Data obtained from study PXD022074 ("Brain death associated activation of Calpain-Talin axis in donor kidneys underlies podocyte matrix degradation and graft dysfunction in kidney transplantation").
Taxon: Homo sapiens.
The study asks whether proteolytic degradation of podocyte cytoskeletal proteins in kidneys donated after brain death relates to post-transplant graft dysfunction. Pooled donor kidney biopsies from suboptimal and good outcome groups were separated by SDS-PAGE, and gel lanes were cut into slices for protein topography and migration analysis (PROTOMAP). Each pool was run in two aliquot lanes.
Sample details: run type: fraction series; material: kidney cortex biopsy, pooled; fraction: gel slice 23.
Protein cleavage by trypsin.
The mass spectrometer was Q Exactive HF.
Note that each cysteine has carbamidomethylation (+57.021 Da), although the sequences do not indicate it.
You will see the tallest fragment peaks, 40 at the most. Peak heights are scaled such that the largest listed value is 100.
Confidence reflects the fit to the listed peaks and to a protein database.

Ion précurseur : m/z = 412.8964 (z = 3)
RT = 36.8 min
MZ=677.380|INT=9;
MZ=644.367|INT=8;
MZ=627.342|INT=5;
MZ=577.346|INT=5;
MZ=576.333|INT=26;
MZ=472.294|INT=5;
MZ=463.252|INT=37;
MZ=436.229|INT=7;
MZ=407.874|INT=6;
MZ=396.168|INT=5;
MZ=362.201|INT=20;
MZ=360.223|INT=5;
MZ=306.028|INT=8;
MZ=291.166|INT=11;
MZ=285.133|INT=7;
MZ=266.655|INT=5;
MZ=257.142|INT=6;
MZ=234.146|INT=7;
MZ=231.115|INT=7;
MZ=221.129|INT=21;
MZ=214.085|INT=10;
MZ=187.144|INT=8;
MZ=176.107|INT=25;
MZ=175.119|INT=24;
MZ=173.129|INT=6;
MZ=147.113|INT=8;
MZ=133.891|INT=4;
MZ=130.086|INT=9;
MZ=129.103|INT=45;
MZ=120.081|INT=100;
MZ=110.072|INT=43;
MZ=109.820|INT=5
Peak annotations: 147.11 y1 +K; 234.15 y2 +S; 291.17 y3 +G; 362.20 y4 +A; 463.25 y5 +T; 576.33 y6 +I; 677.38 y7 +T; 285.13 b2 +HF; 129.10 y1-H2O; 130.09 y1-NH3; 257.14 a2; 110.07 Imm-H; 120.08 Imm-F
Putative peptide: HFKFTITAGSK
Chance of being right: 99%
Formula: C58H89N15O15
Theoretical neutral mass: 1235.6663 Da
Precursor mass error: +0.9 ppm
Intensity explained: 66%
Bonds covered: 8 of 10
Organism: Homo sapiens
Stretches of unproven order: H1-F2, K3-F4